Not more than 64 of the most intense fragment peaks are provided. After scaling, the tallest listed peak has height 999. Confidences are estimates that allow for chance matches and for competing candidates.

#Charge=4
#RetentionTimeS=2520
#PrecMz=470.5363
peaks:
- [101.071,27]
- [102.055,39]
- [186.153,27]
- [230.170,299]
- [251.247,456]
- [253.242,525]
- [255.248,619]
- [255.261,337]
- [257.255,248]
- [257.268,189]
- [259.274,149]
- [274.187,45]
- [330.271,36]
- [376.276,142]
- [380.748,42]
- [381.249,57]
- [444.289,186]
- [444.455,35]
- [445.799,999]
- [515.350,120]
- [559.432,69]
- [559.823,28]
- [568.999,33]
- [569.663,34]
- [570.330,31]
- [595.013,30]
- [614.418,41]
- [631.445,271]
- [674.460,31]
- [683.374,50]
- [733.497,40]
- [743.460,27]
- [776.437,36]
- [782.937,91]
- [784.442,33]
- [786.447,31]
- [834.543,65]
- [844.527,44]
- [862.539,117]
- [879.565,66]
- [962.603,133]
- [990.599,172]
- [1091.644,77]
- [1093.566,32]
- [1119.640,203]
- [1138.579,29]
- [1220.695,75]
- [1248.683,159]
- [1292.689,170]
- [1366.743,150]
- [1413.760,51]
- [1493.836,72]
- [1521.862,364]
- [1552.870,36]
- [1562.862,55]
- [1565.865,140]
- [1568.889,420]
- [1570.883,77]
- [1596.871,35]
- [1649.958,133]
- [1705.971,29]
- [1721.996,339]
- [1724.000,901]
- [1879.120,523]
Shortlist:
1. (tmt)-K(tmt)SSTQEEVRK(tmt) - 99%
PTMs: a TMT 6/10/11-plex tag on the N-terminus, a TMT 6/10/11-plex tag on K1 and a TMT 6/10/11-plex tag on K10
Chemical formula: C72[13C]12H146N19[15N]3O25
Monoisotopic mass: 1878.1143 Da
Explained intensity: 29%
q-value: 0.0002
Protein match: Cofilin 2 (muscle) (A0A3Q2CLJ7)
Protein positions: 22-31
Observed mass: 1878.116 Da
Annotation:
376.276	y1 +K(tmt)
631.445	y3 +VR
380.748	y4^2 +E
559.823	y7^2 +TQE
1292.689	y9 +SS
674.460	b2 +(tmt)-K(tmt)S
381.249	b3^2 +S
862.539	b4 +T
990.599	b5 +Q
1119.640	b6 +E
1248.683	b7 +E
515.350	y2-17
614.418	y3-17
743.460	y4-17
844.527	b4-18
559.432	a1
733.497	a3
834.543	a4
962.603	a5
1091.644	a6
1220.695	a7
1879.120	precursor
101.071	imm(Q)
102.055	imm(E)
230.170	intact tag

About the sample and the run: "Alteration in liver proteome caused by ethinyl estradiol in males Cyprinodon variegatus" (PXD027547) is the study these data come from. organism=Cyprinodon variegatus. Recorded for this sample: run type: fraction series; material: liver; sex: male; TMT mix: 5 ethinyl estradiol 100 ng/L pools and 5 solvent control (DMSO) pools; time: 7 days exposure. Proteins were digested with trypsin. Data were collected on LTQ Orbitrap Elite.